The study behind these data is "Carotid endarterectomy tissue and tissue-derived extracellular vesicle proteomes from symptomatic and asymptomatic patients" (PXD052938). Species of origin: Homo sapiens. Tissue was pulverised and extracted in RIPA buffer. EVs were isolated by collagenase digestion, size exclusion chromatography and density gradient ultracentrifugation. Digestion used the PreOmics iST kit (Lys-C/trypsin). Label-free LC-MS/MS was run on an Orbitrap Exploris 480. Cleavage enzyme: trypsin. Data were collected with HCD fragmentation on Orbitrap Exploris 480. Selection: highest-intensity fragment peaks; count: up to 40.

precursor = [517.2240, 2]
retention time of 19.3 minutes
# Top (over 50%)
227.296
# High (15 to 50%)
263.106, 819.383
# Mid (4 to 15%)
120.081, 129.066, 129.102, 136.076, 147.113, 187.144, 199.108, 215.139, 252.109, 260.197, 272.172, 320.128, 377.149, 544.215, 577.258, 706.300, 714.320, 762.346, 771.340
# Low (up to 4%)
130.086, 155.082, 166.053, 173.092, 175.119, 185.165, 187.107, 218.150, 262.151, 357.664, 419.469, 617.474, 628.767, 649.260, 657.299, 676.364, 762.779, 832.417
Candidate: HNYELGGPM[Oxidation], 0.95
PTMs: oxidation on M9
Formula: C44H64N12O15S
Calculated monoisotopic mass: 1032.4335 Da
Explained intensity: 29%
Backbone bonds with an ion: 6 of 8
Protein's organism: Homo sapiens
Specificity: one end was not made by the enzyme
Order taken from the database: H1-N2, Y3-E4
Fragment annotation: 166.053 [y1] | 263.106 [y2] | 320.128 [y3] | 377.149 [y4] | 252.109 [b2] | 544.215 [b4] | 657.299 [b5] | 714.320 [b6] | 357.664 [b6++] | 771.340 [b7] | 199.108 [y2-CH4SO] | 136.076 [Imm-Y]